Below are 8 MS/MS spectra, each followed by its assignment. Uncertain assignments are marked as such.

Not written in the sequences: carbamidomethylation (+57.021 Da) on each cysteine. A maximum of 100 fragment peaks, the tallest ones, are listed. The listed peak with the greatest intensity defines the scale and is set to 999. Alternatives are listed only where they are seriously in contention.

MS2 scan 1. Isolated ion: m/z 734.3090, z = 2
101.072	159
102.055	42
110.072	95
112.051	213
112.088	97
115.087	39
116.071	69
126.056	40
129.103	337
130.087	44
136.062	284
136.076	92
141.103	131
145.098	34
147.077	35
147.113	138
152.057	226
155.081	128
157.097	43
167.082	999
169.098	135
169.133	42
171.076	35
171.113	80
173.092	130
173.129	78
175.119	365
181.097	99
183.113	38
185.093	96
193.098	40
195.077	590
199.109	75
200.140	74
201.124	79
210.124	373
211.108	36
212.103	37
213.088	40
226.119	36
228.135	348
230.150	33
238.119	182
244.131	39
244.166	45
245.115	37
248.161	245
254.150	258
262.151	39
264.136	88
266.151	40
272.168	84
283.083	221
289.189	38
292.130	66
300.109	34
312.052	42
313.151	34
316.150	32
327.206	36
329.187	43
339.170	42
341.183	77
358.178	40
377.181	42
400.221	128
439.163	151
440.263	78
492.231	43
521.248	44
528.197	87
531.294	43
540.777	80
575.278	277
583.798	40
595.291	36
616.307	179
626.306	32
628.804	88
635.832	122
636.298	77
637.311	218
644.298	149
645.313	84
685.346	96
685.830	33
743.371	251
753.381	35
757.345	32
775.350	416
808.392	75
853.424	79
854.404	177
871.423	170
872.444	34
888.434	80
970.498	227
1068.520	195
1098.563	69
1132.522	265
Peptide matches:
1. AS[+79.9663]PPM[+15.9949]LPADEDTK, 90%
Molecular formula: C58H95N14O26PS
Monoisotopic mass: 1466.6000 Da
Observed mass: 1466.603 Da
Order not shown by the fragments: A1-P3, P4-M5, P7-D9, E10-D11
Assignments: 775.35 (y7), 129.10 (y1-H2O), 1132.52 (y10), 248.16 (y2), 1068.52 (y10-CH4SO), 238.12 (b3-H3PO4), 147.11 (y1), 888.43 (y8), 130.09 (y1-NH3), 492.23 (y4), 102.06 (imm(E)), 595.29 (b6-H3PO4), 230.15 (y2-H2O), 757.35 (y7-H2O)

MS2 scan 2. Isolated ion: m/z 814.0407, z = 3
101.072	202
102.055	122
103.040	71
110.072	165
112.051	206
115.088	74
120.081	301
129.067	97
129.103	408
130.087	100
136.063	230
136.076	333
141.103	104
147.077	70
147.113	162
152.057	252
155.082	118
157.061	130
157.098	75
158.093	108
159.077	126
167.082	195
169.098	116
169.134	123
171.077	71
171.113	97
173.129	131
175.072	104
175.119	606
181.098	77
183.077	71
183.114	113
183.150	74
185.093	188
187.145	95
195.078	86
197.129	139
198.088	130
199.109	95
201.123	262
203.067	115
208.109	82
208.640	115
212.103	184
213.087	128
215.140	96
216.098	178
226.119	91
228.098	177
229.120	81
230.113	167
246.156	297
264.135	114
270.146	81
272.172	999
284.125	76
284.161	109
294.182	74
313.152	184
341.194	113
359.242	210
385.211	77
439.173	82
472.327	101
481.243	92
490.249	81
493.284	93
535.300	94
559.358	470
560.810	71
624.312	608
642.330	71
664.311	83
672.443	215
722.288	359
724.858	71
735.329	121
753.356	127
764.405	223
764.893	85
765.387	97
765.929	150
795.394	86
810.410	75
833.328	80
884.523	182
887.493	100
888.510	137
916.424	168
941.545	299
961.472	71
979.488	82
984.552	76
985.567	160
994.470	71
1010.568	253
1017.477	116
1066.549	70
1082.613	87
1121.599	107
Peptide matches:
1. KSSIVS[+79.9663]ITTVTQTYEPADS[+79.9663]PR, 35%
2. KSS[+79.9663]IVSITTVTQTYEPADS[+79.9663]PR, 30%
3. KS[+79.9663]SIVSITTVTQTYEPADS[+79.9663]PR, 10%
4. KSSIVSIT[+79.9663]TVTQTYEPADS[+79.9663]PR, 5%
These differ only in where the modification sits.
Observed mass: 2439.100 Da
Assignments (first sequence): 272.17 (y2), 624.31 (y6-H3PO4), 175.12 (y1), 722.29 (y6), 136.08 (imm(Y)), 101.07 (imm(Q)), 916.42 (y8-H3PO4), 753.36 (y7-H3PO4), 102.06 (imm(E)), 264.14 (y5-H3PO4++), 341.19 (y3-H3PO4), 158.09 (y1-NH3), 199.11 (b2-NH3), 664.31 (b6-H2O), 979.49 (b9-H2O), 439.17 (y3), 490.25 (b9-H2O++), 284.13 (internal PAD)

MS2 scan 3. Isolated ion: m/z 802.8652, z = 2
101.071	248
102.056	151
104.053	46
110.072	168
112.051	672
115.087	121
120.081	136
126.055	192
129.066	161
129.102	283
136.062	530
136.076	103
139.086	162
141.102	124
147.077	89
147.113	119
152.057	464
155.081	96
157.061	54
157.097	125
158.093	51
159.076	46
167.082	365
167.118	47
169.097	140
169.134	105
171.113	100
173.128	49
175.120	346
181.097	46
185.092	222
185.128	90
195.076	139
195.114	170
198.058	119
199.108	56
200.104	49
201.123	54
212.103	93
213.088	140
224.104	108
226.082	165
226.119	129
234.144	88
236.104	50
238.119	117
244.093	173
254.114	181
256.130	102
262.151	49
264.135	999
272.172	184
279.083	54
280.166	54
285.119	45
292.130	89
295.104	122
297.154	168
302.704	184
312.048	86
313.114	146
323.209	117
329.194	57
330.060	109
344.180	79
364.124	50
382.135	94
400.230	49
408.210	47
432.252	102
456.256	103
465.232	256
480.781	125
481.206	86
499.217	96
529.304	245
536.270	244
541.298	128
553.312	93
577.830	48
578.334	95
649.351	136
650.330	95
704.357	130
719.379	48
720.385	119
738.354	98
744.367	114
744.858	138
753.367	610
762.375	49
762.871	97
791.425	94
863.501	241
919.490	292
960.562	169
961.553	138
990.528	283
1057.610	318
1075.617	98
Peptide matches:
1. S[+79.9663]SSSSVAGAAALAGSSSK, 40%
2. SS[+79.9663]SSSVAGAAALAGSSSK, 15%
3. SSSSS[+79.9663]VAGAAALAGSSSK, 15%
4. SSSS[+79.9663]SVAGAAALAGSSSK, 10%
These differ only in where the modification sits.
Observed mass: 1603.716 Da
Assignments (first sequence): 919.49 (y11), 129.10 (y1-H2O), 990.53 (y12), 465.23 (y5), 536.27 (y6), 244.09 (b3-H3PO4), 649.35 (y7), 147.11 (y1), 720.39 (y8), 791.43 (y9), 234.14 (y2), 157.06 (b2-H3PO4), 408.21 (y4)

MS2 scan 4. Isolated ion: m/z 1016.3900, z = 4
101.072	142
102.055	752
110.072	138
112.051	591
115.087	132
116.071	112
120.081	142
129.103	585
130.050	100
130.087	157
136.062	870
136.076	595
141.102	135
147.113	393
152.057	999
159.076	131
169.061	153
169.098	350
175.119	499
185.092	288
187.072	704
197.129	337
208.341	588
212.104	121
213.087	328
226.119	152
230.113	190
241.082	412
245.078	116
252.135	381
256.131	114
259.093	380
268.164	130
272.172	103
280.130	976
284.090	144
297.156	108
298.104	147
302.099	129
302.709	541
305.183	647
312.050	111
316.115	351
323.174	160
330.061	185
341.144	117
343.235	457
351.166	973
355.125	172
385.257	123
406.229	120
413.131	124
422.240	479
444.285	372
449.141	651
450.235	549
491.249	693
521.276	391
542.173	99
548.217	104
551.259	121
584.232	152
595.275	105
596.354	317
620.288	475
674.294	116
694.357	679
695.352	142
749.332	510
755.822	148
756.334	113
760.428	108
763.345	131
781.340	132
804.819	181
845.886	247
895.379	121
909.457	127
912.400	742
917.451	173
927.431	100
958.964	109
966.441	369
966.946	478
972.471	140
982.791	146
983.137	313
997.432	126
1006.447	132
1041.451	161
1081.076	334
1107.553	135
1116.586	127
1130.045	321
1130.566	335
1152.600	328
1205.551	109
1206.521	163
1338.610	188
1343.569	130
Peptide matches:
1. ET[+79.9663]PTSHQPEAQDDVSMADAGEEGEEGDEEYEEGEGTK, 60%
2. ETPTS[+79.9663]HQPEAQDDVSMADAGEEGEEGDEEYEEGEGTK, 10%
3. ETPTSHQPEAQDDVS[+79.9663]MADAGEEGEEGDEEYEEGEGTK, 10%
4. ETPT[+79.9663]SHQPEAQDDVSMADAGEEGEEGDEEYEEGEGTK, 5%
These differ only in where the modification sits.
Observed mass: 4061.531 Da
Assignments (first sequence): 102.06 (a1), 912.40 (y8), 491.25 (y5), 305.18 (y3), 136.08 (imm(Y)), 129.10 (y1-H2O), 749.33 (y7), 620.29 (y6), 147.11 (y1), 316.12 (internal GEE), 213.09 (b2-H3PO4), 1041.45 (y9), 130.09 (y1-NH3), 298.10 (internal GEE-H2O), 284.09 (internal EGD-H2O), 101.07 (imm(Q)), 110.07 (imm(H)), 763.35 (b7-H3PO4), 302.10 (internal EGD), 551.26 (internal PTSHQ), 895.38 (y8-NH3), 116.07 (y2-NH3++)

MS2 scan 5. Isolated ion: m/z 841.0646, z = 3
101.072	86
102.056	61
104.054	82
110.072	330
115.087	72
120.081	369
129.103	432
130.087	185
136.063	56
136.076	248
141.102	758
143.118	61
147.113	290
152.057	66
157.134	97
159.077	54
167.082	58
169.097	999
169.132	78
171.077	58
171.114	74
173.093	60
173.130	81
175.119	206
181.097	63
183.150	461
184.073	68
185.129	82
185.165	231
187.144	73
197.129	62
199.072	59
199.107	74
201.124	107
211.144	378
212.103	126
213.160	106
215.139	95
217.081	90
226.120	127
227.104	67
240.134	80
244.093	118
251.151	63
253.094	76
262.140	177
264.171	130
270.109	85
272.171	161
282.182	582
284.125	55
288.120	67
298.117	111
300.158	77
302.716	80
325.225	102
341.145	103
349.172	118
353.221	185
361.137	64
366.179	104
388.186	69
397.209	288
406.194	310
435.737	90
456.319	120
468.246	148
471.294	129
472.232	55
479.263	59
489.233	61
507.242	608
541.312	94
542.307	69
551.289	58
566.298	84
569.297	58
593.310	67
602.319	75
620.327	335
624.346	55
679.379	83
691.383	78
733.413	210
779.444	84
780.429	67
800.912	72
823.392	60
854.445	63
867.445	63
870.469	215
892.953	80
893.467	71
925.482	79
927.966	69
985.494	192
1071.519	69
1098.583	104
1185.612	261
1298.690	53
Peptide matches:
1. APLADTAS[+79.9663]NGGSTLSLDHLITGSDK, 85%
2. APLADTASNGGST[+79.9663]LSLDHLITGSDK, 5%
3. APLADTASNGGS[+79.9663]TLSLDHLITGSDK, 5%
These differ only in where the modification sits.
Molecular formula: C102H170N29O43P
Monoisotopic mass: 2520.1745 Da
Observed mass: 2520.172 Da
Order not shown by the fragments: A1-P2, A7-N9, G10-T13
Assignments (first sequence): 169.10 (b2), 141.10 (a2), 507.24 (y5), 282.18 (b3), 183.15 (internal PL-CO), 129.10 (y1-H2O), 211.14 (internal PL), 620.33 (y6), 110.07 (imm(H)), 406.19 (y4), 147.11 (y1), 397.21 (internal PLAD), 1185.61 (y11), 870.47 (y8), 733.41 (y7), 985.49 (y9), 353.22 (b4), 130.09 (y1-NH3), 262.14 (y2), 468.25 (b5), 264.17 (b3-H2O), 349.17 (y3), 201.12 (internal LS), 1098.58 (y10), 366.18 (internal LDH), 325.23 (a4), 157.13 (internal LA-CO), 215.14 (internal TL), 435.74 (y8++), 217.08 (internal DT), 270.11 (internal ADT-H2O), 185.13 (internal LA), 173.13 (internal LS-CO), 300.16 (internal LAD), 253.09 (internal DH), 602.32 (y6-H2O), 187.14 (internal TL-CO), 800.91 (y16++), 388.19 (y4-H2O), 927.97 (y19-H3PO4++), 1071.52 (y22-H3PO4++), 593.31 (y11++), 288.12 (internal ADT), 361.14 (internal TGSD), 251.15 (internal HL), 197.13 (internal TL-H2O), 489.23 (y5-H2O), 823.39 (b9-H3PO4), 173.09 (internal TA), 199.07 (internal DT-H2O), 479.26 (internal LDHL), 551.29 (b6-H2O), 569.30 (b6), 159.08 (internal TG), 1298.69 (y12)

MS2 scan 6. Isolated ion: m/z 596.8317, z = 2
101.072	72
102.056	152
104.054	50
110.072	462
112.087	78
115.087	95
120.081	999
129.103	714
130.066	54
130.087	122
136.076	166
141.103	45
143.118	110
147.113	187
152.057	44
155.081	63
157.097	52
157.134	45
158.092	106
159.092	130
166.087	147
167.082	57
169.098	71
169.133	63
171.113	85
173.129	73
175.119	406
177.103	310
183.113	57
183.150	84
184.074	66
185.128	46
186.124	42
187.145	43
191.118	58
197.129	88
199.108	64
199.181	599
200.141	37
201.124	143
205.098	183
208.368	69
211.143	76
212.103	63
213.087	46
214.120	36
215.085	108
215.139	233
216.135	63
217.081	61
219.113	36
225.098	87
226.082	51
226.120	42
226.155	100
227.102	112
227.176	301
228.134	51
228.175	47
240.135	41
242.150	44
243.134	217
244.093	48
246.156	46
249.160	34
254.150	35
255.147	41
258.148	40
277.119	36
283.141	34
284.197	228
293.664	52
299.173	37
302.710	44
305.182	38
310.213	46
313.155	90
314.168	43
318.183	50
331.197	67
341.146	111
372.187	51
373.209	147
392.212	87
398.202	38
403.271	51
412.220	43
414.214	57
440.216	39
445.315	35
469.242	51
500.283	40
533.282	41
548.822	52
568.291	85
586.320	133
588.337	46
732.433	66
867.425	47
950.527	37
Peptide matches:
1. LEAFGGLLSGTK, 99%
Molecular formula: C54H89N13O17
Monoisotopic mass: 1191.6499 Da
Observed mass: 1191.649 Da
Order not shown by the fragments: L1-E2, G5-L8, G10-T11
Assignments: 120.08 (imm(F)), 129.10 (y1-H2O), 215.14 (a2), 243.13 (b2), 147.11 (y1), 102.06 (imm(E)), 130.09 (y1-NH3), 392.21 (y4), 732.43 (y8), 314.17 (b3), 305.18 (y3), 950.53 (y10)

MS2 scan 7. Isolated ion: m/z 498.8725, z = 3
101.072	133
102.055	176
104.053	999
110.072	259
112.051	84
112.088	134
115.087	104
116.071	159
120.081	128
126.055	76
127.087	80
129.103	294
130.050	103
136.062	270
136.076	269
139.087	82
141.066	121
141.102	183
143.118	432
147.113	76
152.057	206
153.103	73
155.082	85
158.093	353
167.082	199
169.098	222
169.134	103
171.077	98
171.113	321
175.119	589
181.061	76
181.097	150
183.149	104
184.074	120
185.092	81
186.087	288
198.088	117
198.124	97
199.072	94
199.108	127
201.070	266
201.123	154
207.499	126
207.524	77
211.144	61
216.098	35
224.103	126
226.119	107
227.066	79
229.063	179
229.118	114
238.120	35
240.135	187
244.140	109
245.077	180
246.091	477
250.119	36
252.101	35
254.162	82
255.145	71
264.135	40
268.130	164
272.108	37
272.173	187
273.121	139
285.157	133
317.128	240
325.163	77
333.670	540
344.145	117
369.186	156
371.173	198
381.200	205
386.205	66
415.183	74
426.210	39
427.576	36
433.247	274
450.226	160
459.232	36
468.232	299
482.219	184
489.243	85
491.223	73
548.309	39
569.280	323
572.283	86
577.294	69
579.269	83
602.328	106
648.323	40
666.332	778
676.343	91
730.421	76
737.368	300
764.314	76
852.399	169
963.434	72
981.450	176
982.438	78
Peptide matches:
1. MNAVEDAPTSHS[+79.9663]R, 90%
2. MNAVEDAPTS[+79.9663]HSR, 5%
These differ only in where the modification sits.
Molecular formula: C56H92N19O25PS
Monoisotopic mass: 1493.5970 Da
Observed mass: 1493.596 Da
Order not shown by the fragments: M1-N2, V4-A7, P8-S12
Assignments (first sequence): 104.05 (imm(M)), 666.33 (y6-H3PO4), 175.12 (y1), 333.67 (y6-H3PO4++), 246.09 (b2), 158.09 (y1-NH3), 569.28 (y5-H3PO4), 737.37 (y7-H3PO4), 468.23 (y4-H3PO4), 110.07 (imm(H)), 317.13 (b3), 381.20 (y3-H3PO4), 229.06 (b2-NH3), 102.06 (imm(E)), 981.45 (y9-H3PO4), 852.40 (y8-H3PO4), 369.19 (y7-H3PO4++), 112.09 (imm(R-NH3)), 285.16 (internal NAV), 344.15 (internal VED), 244.14 (y2-H3PO4), 764.31 (y6), 415.18 (internal AVED), 491.22 (y9-H3PO4++)

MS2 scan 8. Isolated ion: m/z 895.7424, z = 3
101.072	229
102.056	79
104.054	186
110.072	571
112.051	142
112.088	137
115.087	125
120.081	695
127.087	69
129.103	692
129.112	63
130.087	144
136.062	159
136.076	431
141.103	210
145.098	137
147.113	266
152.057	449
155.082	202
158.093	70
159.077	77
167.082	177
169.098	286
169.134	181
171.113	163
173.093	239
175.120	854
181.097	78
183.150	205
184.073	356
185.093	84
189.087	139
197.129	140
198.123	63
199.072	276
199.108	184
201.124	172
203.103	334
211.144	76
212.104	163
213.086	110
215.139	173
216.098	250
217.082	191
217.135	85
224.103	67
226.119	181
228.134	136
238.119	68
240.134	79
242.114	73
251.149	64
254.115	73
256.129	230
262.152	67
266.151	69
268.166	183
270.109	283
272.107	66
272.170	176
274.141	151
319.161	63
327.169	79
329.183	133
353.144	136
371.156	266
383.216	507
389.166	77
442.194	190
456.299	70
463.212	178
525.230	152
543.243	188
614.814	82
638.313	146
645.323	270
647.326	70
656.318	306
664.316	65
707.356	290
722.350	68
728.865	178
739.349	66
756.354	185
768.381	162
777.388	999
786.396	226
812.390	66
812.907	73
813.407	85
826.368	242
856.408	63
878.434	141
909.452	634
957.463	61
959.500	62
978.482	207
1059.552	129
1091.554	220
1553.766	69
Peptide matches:
1. DTATATLASMAPPMHIS[+79.9663]PGVSADAHR, 99%
Molecular formula: C109H178N33O40PS2
Monoisotopic mass: 2684.2088 Da
Observed mass: 2684.205 Da
Order not shown by the fragments: D1-T2, A3-T4, A5-A11, P12-S17, G19-V20, S21-D23, A24-H25
Assignments: 777.39 (y15-H3PO4++), 175.12 (y1), 909.45 (y9), 110.07 (imm(H)), 383.22 (y3), 656.32 (y6), 270.11 (b3-H2O), 199.07 (b2-H2O), 371.16 (b4-H2O), 826.37 (y15++), 256.13 (internal TAT-H2O), 1091.55 (y11-H3PO4), 978.48 (y10-H3PO4), 217.08 (b2), 442.19 (b5-H2O), 543.24 (b6-H2O), 104.05 (imm(M)), 728.87 (y14-H3PO4++), 463.21 (internal PPMH), 274.14 (internal TAT), 638.31 (y6-H2O), 878.43 (y17-H3PO4++), 189.09 (a2), 112.09 (imm(R-NH3)), 813.41 (y16-H3PO4++ isotope), 614.81 (y12-H3PO4++), 389.17 (b4), 812.91 (y16-H3PO4++), 158.09 (y1-NH3), 1553.77 (y15-H3PO4), 266.15 (internal APP), 812.39 (y8), 129.11 (imm(R)), 957.46 (y19-H3PO4++)

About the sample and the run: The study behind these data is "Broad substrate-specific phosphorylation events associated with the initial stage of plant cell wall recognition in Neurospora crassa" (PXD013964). The biological material was derived from Neurospora crassa. Proteolysis was carried out with trypsin. Instrument of acquisition: Q Exactive.